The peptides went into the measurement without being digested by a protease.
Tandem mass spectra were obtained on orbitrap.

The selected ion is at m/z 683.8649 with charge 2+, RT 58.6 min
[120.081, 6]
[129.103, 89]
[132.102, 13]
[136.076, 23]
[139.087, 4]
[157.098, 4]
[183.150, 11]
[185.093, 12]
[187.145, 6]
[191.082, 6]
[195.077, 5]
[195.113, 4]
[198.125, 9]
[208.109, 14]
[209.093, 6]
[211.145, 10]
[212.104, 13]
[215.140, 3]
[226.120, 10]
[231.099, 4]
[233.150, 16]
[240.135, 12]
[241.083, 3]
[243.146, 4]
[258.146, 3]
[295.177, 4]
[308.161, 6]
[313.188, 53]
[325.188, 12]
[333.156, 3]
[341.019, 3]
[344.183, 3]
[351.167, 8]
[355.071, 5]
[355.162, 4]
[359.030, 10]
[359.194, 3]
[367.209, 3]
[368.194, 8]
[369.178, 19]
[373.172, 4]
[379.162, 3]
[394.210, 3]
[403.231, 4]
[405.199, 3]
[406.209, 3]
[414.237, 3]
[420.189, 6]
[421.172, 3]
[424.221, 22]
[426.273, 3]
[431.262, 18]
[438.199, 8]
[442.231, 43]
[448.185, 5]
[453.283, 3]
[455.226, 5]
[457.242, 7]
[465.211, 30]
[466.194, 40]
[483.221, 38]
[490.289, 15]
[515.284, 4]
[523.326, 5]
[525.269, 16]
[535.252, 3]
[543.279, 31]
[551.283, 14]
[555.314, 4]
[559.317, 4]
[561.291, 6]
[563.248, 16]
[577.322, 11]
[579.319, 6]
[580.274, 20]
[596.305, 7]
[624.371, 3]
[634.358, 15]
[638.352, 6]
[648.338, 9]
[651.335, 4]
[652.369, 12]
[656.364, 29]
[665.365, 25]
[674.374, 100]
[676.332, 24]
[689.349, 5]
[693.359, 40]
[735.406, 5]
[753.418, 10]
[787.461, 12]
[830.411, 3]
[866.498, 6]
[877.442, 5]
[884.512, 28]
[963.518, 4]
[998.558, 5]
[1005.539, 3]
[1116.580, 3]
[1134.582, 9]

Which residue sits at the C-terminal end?
Leucine or isoleucine, written L/I.

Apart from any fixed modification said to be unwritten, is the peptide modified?
Yes, the peptide has cyclisation to pyroglutamate on the N-terminus.

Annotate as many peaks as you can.
132.102 (y(1)); 157.098 (internal-PS-CO); 183.150 (internal-PL-CO); 185.093 (internal-PS); 211.145 (internal-PL); 212.104 (internal-NP); 215.140 (y(2)-H2O); 231.099 (internal-ET); 233.150 (y(2)); 240.135 (internal-EK-H2O); 241.083 (b(2)); 243.146 (internal-KN); 258.146 (internal-EK); 295.177 (internal-PSK-H2O); 313.188 (internal-PSK); 325.188 (internal-NPL); 344.183 (y(3)-H2O); 351.167 (b(3)-H2O); 359.194 (internal-KET); 369.178 (b(3)); 426.273 (internal-LPSK); 442.231 (internal-PSKE); 453.283 (internal-KNPL); 455.226 (a(4)); 465.211 (b(4)-H2O); 466.194 (b(4)-NH3); 483.221 (b(4)); 490.289 (y(4)); 523.326 (internal-PLPSK); 543.279 (internal-PSKET); 555.314 (y(10)-NH3++); 563.248 (b(5)-NH3); 577.322 (y(5)); 580.274 (b(5)); 652.369 (internal-PLPSKE); 656.364 (y(6)-H2O); 665.365 (a(6)); 674.374 (y(6)); 676.332 (b(6)-NH3); 693.359 (b(6)); 787.461 (y(7)); 866.498 (y(8)-H2O); 877.442 (b(8)); 884.512 (y(8)); 998.558 (y(9)); 1005.539 (b(9)); 1116.580 (b(10)-H2O); 1134.582 (b(10))

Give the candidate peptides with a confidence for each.
(-17.03)-QEKNPLPSKETI [99%]

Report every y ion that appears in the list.
y1, y2, y4, y5, y6, y7, y8 and y9.